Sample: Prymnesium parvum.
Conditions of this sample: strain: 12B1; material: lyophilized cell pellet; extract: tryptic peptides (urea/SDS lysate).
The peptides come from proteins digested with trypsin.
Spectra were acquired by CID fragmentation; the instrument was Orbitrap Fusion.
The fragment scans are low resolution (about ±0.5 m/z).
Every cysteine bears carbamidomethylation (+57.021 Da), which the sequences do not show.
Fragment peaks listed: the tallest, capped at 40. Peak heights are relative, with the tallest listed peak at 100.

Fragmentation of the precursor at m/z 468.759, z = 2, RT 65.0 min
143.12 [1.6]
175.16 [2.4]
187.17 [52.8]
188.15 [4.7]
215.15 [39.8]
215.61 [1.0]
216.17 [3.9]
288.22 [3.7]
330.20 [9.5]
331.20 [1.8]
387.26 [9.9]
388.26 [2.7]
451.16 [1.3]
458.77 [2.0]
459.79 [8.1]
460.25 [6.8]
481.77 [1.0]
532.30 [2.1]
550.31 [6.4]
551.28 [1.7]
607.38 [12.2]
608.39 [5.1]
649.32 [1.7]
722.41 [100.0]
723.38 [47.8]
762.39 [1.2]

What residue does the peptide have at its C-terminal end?
Arginine, R.

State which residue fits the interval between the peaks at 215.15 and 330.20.
The gap is 115.05, which matches aspartate (D), residue mass 115.03.

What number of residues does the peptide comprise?
The peptide is 8 residues long.

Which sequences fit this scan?
TLDGYVLR
Conf.: very strong, 99%
Other candidates: none close

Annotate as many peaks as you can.
| m/z | ion |
|---|---|
| 175.16 | y1 |
| 187.17 | a2 |
| 215.15 | b2 |
| 288.22 | y2 |
| 330.20 | b3 |
| 387.26 | y3 |
| 388.26 | y3 iso1 |
| 459.79 | precursor-H2O++ |
| 607.38 | y5 |
| 608.39 | y5 iso1 |
| 649.32 | b6 |
| 722.41 | y6 |
| 723.38 | y6 iso1 |
| 762.39 | b7 |